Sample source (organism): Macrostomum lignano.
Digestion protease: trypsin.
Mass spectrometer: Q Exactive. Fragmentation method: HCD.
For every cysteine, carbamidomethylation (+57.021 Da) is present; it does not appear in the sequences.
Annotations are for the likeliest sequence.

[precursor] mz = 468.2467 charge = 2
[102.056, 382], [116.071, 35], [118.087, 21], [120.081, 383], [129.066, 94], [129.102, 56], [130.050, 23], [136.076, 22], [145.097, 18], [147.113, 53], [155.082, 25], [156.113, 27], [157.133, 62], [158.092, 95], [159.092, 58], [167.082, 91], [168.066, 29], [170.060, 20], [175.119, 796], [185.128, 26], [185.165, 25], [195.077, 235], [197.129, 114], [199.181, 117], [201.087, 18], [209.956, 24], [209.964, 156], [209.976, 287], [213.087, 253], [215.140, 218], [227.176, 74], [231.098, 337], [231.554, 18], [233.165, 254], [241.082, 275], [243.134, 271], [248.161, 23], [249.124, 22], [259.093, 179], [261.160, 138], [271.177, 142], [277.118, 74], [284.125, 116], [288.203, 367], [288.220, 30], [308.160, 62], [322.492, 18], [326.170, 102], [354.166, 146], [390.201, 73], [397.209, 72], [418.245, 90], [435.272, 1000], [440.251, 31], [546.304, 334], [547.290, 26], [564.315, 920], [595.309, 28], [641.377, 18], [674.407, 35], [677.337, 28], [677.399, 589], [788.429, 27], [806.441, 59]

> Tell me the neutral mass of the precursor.
Neutral mass: 934.479 Da; formula: (m/z − 1.00728) × 2.

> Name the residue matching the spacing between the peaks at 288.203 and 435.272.
They sit 147.069 apart, and that matches phenylalanine (F) (residue mass 147.068).

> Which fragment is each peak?
- 175.119: y1 +R
- 288.203: y2 +L
- 435.272: y3 +F
- 564.315: y4 +E
- 677.399: y5 +L
- 806.441: y6 +E
- 259.093: b2 +EE
- 158.092: y1-NH3
- 271.177: y2-NH3
- 418.245: y3-NH3
- 546.304: y4-H2O
- 547.290: y4-NH3
- 788.429: y6-H2O
- 241.082: b2-H2O
- 354.166: b3-H2O
- 102.056: a1
- 231.098: a2
- 215.140: internal-EL-CO
- 233.165: internal-FL-CO
- 243.134: internal-EL
- 249.124: internal-EF-CO
- 261.160: internal-FL
- 277.118: internal-EF
- 390.201: internal-LEF
- 120.081: immonium F

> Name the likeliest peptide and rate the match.
* EELEFLR (0.99)

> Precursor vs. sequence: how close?
Using the theoretical m/z of 468.2453, one obtains an error of +3.0 ppm.

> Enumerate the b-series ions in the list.
b2.